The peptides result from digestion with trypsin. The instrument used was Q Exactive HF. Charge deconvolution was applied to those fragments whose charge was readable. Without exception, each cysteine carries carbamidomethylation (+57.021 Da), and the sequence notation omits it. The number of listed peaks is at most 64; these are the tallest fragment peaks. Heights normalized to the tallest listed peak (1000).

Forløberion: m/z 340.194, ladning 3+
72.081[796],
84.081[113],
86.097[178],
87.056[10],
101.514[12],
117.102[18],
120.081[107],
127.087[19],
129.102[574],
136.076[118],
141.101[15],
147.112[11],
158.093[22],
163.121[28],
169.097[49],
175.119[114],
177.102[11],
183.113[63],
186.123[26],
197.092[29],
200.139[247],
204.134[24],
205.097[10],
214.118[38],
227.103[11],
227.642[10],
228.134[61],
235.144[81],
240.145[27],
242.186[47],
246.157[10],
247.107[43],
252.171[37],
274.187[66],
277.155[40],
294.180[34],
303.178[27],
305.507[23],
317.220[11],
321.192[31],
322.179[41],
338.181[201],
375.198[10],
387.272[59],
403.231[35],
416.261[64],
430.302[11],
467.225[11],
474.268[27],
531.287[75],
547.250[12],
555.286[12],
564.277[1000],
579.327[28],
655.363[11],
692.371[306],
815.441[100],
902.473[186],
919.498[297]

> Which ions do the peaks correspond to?
175.119 [y1 +R]; 338.181 [y2 +Y]; 467.225 [y3 +E]; 564.277 [y4 +P]; 692.371 [y5 +K]; 403.231 [y6++ +L]; 919.498 [y7 +N]; 214.118 [b2 +VN]; 158.093 [y1-NH3]; 547.250 [y4-NH3]; 902.473 [y7-NH3]; 197.092 [b2-NH3]; 186.123 [a2]; 200.139 [int(NL-CO)]; 227.103 [int(PE)]; 228.134 [int(NL)]; 242.186 [int(LK)]; 72.081 [immonium V]; 84.081 [immonium K-NH3]; 86.097 [immonium L/I]; 87.056 [immonium N]; 136.076 [immonium Y]

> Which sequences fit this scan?
VNLKPEYR, probability 0.99

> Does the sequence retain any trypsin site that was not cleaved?
There are none.

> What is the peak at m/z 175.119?
m/z 175.119, ion y1, the last residue (R), charge 1+.

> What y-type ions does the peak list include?
y1, y2, y3, y4, y5, y6 and y7.